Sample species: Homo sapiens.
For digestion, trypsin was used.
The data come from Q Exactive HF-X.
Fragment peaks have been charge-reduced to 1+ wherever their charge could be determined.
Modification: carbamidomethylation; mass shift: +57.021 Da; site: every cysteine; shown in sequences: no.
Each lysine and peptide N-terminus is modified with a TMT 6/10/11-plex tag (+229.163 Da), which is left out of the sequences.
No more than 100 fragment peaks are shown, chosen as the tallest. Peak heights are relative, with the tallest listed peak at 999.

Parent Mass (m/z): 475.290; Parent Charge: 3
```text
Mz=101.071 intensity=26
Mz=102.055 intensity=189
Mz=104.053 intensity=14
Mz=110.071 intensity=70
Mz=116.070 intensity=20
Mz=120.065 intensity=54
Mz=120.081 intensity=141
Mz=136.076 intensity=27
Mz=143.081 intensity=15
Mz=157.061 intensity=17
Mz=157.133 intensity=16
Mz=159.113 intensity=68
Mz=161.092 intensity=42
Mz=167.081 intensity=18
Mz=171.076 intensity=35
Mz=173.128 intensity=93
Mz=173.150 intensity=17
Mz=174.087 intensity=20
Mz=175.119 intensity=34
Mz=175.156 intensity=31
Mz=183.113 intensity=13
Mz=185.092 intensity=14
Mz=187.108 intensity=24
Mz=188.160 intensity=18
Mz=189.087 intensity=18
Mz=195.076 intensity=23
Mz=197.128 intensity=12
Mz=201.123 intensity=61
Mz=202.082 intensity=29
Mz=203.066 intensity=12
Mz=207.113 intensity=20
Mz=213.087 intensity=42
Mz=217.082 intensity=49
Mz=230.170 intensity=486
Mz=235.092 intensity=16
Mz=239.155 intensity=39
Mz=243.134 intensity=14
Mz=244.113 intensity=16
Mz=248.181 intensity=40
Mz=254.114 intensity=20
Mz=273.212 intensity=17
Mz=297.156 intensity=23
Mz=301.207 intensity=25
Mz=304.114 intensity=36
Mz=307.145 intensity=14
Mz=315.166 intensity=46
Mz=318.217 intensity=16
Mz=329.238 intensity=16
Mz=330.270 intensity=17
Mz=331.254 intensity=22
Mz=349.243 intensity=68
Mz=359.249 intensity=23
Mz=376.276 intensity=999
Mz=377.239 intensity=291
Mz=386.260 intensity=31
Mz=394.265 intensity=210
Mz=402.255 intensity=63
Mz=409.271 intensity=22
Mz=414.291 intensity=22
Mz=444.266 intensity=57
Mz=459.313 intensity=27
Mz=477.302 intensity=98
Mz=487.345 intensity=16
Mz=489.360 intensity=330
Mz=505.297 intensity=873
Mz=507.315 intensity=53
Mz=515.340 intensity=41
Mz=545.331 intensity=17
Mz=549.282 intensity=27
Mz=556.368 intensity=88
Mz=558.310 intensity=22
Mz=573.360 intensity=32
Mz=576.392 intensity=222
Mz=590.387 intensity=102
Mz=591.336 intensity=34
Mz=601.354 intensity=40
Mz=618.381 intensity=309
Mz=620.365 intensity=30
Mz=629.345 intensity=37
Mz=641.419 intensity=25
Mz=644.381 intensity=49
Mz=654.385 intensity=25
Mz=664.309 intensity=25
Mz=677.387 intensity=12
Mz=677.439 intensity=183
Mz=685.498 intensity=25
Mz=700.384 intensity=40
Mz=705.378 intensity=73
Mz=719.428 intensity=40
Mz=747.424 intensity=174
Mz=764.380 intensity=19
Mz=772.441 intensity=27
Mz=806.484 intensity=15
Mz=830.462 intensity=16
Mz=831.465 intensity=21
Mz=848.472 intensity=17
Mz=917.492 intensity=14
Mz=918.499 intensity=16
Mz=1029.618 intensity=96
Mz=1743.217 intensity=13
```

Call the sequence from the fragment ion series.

The precursor at m/z 475.290 with charge 3+ has a neutral mass of 1422.848 Da.

From the C-terminus, the y series, with water plus one proton (19.018) as its origin:
y1 376.276: +357.258 = K(+229.16)
y2 489.360: +113.084 = L/I
y3 576.392: +87.032 = S
y4 677.439: +101.047 = T
y5 806.484: +129.045 = E
Last y -> MH+ (whole peptide): 617.37 = an unread stretch

b ladder, read from the N-terminal end, beginning with a proton (1.007):
b1 377.239: +376.232 = F with the terminal +229.16
b2 505.297: +128.058 = Q
b3 618.381: +113.084 = L/I
b4 747.424: +129.043 = E
b5 848.472: +101.048 = T
Between the last b ion and the whole peptide (MH+ - H2O): 557.37 = an unread stretch

So the match is FQLETSLK, and its mass works out to 1422.849 Da. These steps cannot tell L from I.

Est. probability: 0.99
Explained peaks:
101.07,imm Q
102.06,imm E
120.08,imm F
161.09,TS-CO internal
171.08,TS-H2O internal
173.13,SL-CO internal
183.11,SL-H2O internal
189.09,TS internal
201.12,SL internal
230.17,cleaved tag
243.13,LE internal
349.24,a1
359.25,y1-NH3
376.28,y1
377.24,b1
477.30,a2
489.36,y2
505.30,b2
576.39,y3
590.39,a3
601.35,b3-NH3
618.38,b3
677.44,y4
719.43,a4
747.42,b4
806.48,y5
830.46,b5-H2O
848.47,b5
917.49,b6-H2O
918.50,b6-H2O 13C
1029.62,y7-H2O